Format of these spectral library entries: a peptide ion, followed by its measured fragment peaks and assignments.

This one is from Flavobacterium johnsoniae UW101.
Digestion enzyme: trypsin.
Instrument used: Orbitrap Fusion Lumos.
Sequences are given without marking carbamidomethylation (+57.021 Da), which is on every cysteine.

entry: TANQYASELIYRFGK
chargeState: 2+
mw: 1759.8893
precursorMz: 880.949
ms2:
- [145.097, 17, "a(2)"]
- [173.091, 18, "b(2)"]
- [226.082, 12]
- [243.108, 37, "int(NQ)"]
- [269.124, 5, "b(3)-H2O"]
- [287.134, 14, "b(3)"]
- [304.161, 20]
- [314.145, 7, "int(ANQ)"]
- [351.202, 8, "y(3)"]
- [398.166, 6, "b(4)-NH3"]
- [406.171, 10, "int(NQY)"]
- [415.193, 17, "b(4)"]
- [490.276, 5, "y(4)-NH3"]
- [507.303, 13, "y(4)"]
- [533.235, 8]
- [542.271, 5]
- [544.203, 5]
- [561.231, 4, "b(5)-NH3"]
- [578.255, 7, "b(5)"]
- [653.340, 6, "y(5)-NH3"]
- [670.366, 30, "y(5)"]
- [729.878, 5]
- [783.449, 28, "y(6)"]
- [794.907, 5, "y(13)++"]
- [896.533, 35, "y(7)"]
- [984.511, 11]
- [1025.574, 25, "y(8)"]
- [1055.550, 13]
- [1084.632, 7]
- [1095.585, 8, "y(9)-NH3"]
- [1112.605, 81, "y(9)"]
- [1165.634, 7, "y(10)-H2O"]
- [1166.623, 9, "y(10)-NH3"]
- [1183.644, 100, "y(10)"]
- [1218.609, 10]
- [1328.691, 6, "y(11)-H2O"]
- [1329.681, 6, "y(11)-NH3"]
- [1346.705, 68, "y(11)"]
- [1457.751, 7, "y(12)-NH3"]
- [1474.762, 13, "y(12)"]
Probability: 99%

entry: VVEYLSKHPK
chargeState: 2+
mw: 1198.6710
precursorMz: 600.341
ms2:
- [110.071, 14, "imm(H)"]
- [111.489, 6]
- [113.329, 7]
- [116.070, 9]
- [125.730, 7]
- [129.102, 53, "y(1)-H2O"]
- [130.202, 8]
- [134.889, 8]
- [136.075, 9, "imm(Y)"]
- [147.112, 12, "y(1)"]
- [167.116, 7]
- [171.149, 100, "a(2)"]
- [178.218, 14]
- [194.876, 10]
- [199.144, 52, "b(2)"]
- [217.589, 9]
- [231.123, 12]
- [235.118, 9, "int(HP)"]
- [239.700, 9]
- [242.473, 10]
- [244.165, 44, "y(2)"]
- [325.222, 10]
- [328.186, 23, "b(3)"]
- [381.224, 23, "y(3)"]
- [435.122, 12]
- [437.255, 12]
- [492.268, 17, "y(8)-H2O++"]
- [501.277, 18, "y(8)++"]
- [550.808, 14, "y(9)++"]
- [560.787, 11]
- [596.351, 28, "y(5)"]
- [654.307, 14]
- [709.436, 21, "y(6)"]
- [725.411, 16]
- [740.373, 35]
- [753.731, 12]
- [872.497, 33, "y(7)"]
- [938.506, 31, "b(8)-H2O"]
- [984.524, 13]
- [1001.539, 77, "y(8)"]
Probability: 99%

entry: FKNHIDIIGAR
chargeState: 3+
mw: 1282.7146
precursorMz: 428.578
ms2:
- [120.076, 8]
- [120.080, 100, "imm(F)"]
- [129.102, 62]
- [136.075, 15]
- [147.112, 9]
- [158.092, 18, "y(1)-NH3"]
- [162.091, 9]
- [175.118, 46, "y(1)"]
- [223.155, 7]
- [229.118, 8, "int(ID)"]
- [235.082, 10]
- [237.084, 8]
- [250.143, 8]
- [252.108, 21, "int(NH)"]
- [268.141, 9]
- [286.151, 12, "y(3)-NH3"]
- [288.202, 8]
- [303.177, 64, "y(3)"]
- [306.683, 7]
- [307.185, 11]
- [364.668, 10]
- [365.192, 10, "int(NHI)"]
- [378.194, 21, "b(6)++"]
- [399.235, 8, "y(4)-NH3"]
- [416.261, 51, "y(4)"]
- [419.713, 8]
- [420.203, 28]
- [448.268, 7]
- [451.420, 8]
- [499.275, 8, "a(4)"]
- [505.283, 9]
- [527.271, 20, "b(4)"]
- [529.344, 39, "y(5)"]
- [608.312, 14]
- [644.371, 68, "y(6)"]
- [728.324, 11]
- [755.382, 21, "b(6)"]
- [757.454, 25, "y(7)"]
- [845.819, 8]
- [894.510, 9, "y(8)"]
Probability: 98%

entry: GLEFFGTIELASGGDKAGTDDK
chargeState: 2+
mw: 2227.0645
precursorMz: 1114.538
ms2:
- [171.112, 56, "b(2)"]
- [243.133, 13, "int(LE)"]
- [249.123, 11, "int(EF-CO)"]
- [262.139, 30, "y(2)"]
- [277.117, 16, "int(EF)"]
- [288.133, 11]
- [300.154, 79, "b(3)"]
- [377.165, 11, "y(3)"]
- [402.201, 21]
- [419.228, 14, "a(4)"]
- [447.223, 24, "b(4)"]
- [516.241, 15]
- [535.235, 32, "y(5)"]
- [549.271, 12]
- [566.296, 13]
- [587.279, 19]
- [606.272, 44, "y(6)"]
- [677.327, 11]
- [734.362, 70, "y(7)"]
- [829.408, 13]
- [847.430, 17, "b(17)++"]
- [849.393, 11, "y(8)"]
- [904.360, 12]
- [906.413, 20, "y(9)"]
- [963.435, 53, "y(10)"]
- [1032.457, 13, "y(11)-H2O"]
- [1050.467, 95, "y(11)"]
- [1103.494, 23, "y(12)-H2O"]
- [1121.503, 100, "y(12)"]
- [1216.577, 15, "y(13)-H2O"]
- [1217.540, 12]
- [1234.587, 68, "y(13)"]
- [1345.618, 36, "y(14)-H2O"]
- [1363.628, 86, "y(14)"]
- [1373.641, 12]
- [1476.713, 41, "y(15)"]
- [1577.761, 18, "y(16)"]
- [1616.767, 16, "y(17)-H2O"]
- [1634.780, 58, "y(17)"]
- [1781.846, 18, "y(18)"]
Probability: 99%

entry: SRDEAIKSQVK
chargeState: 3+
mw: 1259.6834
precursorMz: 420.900
ms2:
- [129.101, 96, "y(1)-H2O"]
- [130.085, 24, "y(1)-NH3"]
- [147.112, 21, "y(1)"]
- [157.133, 5]
- [181.060, 4]
- [195.112, 4]
- [216.097, 32, "int(SQ)"]
- [227.113, 7, "b(2)-NH3"]
- [228.170, 4, "y(2)-H2O"]
- [230.610, 4]
- [244.139, 4, "b(2)"]
- [246.180, 18, "y(2)"]
- [266.128, 6]
- [295.186, 6, "y(5)++"]
- [309.153, 4]
- [315.165, 8, "int(SQV)"]
- [327.165, 5]
- [357.211, 6, "y(3)-NH3"]
- [359.166, 15, "b(3)"]
- [415.264, 6]
- [426.223, 7]
- [435.226, 6, "b(8)-H2O++"]
- [442.761, 4, "y(8)-H2O++"]
- [443.260, 11, "y(4)-H2O"]
- [444.234, 5, "b(8)++"]
- [452.745, 8]
- [460.213, 14, "a(4)"]
- [461.271, 50, "y(4)"]
- [488.208, 65, "b(4)"]
- [531.250, 16, "a(5)"]
- [543.795, 6]
- [559.245, 100, "b(5)"]
- [589.365, 40, "y(5)"]
- [598.329, 19]
- [644.334, 41, "a(6)"]
- [672.328, 46, "b(6)"]
- [689.355, 13]
- [702.445, 6, "y(6)"]
- [711.413, 16]
- [800.421, 15, "b(7)"]
Probability: 99%